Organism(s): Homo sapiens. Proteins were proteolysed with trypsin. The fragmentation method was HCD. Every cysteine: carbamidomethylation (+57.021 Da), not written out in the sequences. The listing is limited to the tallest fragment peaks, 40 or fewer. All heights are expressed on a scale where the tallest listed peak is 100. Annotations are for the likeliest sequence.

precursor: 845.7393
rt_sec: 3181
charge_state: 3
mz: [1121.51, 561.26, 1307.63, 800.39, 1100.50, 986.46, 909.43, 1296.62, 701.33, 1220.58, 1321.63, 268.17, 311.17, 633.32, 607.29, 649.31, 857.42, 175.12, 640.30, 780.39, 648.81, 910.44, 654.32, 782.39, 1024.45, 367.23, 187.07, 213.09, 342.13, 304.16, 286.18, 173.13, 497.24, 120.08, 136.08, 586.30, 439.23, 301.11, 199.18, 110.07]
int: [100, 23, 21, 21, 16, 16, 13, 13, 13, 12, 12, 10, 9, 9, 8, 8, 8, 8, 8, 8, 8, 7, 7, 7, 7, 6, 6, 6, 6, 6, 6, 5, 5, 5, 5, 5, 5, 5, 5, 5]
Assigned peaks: 175.12 (y1 +R), 304.16 (y2 +E), 633.32 (y5 +TVE), 780.39 (y6 +F), 909.43 (y7 +E), 1024.45 (y8 +D), 1121.51 (y9 +P), 561.26 (y9^2), 1220.58 (y10 +V), 1321.63 (y11 +T), 439.23 (b4), 586.30 (b5 +F), 701.33 (b6 +D), 800.39 (b7 +V), 857.42 (b8 +G), 986.46 (b9 +E), 1100.50 (b10 +N), 607.29 (b11^2 +L), 782.39 (b7-18), 1296.62 (b12-18), 648.81 (b12-18^2), 649.31 (b12-17^2), 187.07 (internal GE), 213.09 (internal PD), 301.11 (internal GEN), 342.13 (internal PDE), 110.07 (Imm-H), 120.08 (Imm-F)
Best candidate: HSTIFDVGENLTVPDEFTVEER isolated at M+1 (confidence 90%)
Modifications: none
Monoisotopic mass: 2533.1973 Da
Cleavages seen: 16 of 21
Protein's organism: Homo sapiens